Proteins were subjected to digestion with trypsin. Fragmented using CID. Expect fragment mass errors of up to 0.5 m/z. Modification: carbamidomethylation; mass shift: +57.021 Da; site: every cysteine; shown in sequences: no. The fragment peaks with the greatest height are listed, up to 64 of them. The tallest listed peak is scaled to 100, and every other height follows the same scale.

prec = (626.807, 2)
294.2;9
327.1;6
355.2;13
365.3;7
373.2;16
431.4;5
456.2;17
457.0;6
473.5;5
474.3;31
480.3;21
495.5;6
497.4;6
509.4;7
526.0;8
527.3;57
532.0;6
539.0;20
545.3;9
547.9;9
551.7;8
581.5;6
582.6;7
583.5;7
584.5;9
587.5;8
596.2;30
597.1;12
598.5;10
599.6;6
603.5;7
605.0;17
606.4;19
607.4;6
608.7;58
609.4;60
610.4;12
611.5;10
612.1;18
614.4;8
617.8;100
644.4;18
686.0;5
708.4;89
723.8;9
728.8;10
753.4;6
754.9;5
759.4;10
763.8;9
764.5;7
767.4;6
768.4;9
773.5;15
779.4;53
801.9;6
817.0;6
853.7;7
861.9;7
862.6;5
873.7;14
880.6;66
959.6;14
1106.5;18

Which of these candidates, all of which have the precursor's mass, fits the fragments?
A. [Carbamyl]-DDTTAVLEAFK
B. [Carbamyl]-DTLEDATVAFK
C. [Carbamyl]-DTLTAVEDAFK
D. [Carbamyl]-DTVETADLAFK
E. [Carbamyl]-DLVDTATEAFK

Best fit: C

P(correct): 85%
Fragment ions: 294.2 is y2 | 355.2 is b3-18 | 365.3 is y3 | 373.2 is b3 | 474.3 is b4 | 480.3 is y4 | 497.4 is y9^2+ | 527.3 is b5-18 | 545.3 is b5 | 547.9 is y10^2+ | 609.4 is y5 | 610.4 is y5 isotope | 617.8 is parent-18^2+ | 644.4 is b6 | 708.4 is y6 | 773.5 is b7 | 779.4 is y7 | 862.6 is y8-18 | 880.6 is y8 | 959.6 is b9 | 1106.5 is b10